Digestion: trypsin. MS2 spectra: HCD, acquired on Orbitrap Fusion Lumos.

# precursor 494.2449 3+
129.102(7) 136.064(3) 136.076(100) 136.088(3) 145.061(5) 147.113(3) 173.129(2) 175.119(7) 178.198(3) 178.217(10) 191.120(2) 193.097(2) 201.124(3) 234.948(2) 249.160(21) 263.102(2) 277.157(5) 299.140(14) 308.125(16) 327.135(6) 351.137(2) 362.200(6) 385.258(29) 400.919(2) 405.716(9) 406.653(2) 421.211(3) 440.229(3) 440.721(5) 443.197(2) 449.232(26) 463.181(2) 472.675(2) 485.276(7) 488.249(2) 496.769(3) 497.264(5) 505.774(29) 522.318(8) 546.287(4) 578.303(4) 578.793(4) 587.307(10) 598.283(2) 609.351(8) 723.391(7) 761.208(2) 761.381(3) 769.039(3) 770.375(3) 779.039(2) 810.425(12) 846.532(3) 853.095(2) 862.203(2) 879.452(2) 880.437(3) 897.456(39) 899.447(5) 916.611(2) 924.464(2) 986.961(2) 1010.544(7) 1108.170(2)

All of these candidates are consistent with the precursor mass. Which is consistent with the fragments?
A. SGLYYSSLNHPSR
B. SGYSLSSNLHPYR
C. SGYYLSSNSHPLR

C; SGYYLSSNSHPLR.

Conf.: 99%
Ion assignments:
136.076 imm. Y
145.061 b2
173.129 int. LS-CO
175.119 y1
201.124 int. LS
249.160 int. YL-CO
277.157 int. YL
299.140 int. YY-CO
308.125 b3
327.135 int. YY
362.200 y6 2+
385.258 y3
405.716 y7 2+
440.229 y8-H2O 2+
440.721 y8-NH3 2+
449.232 y8 2+
496.769 y9-H2O 2+
497.264 y9-NH3 2+
505.774 y9 2+
522.318 y4
578.303 y10-H2O 2+
578.793 y10-NH3 2+
587.307 y10 2+
609.351 y5
723.391 y6
810.425 y7
879.452 y8-H2O
880.437 y8-NH3
897.456 y8
1010.544 y9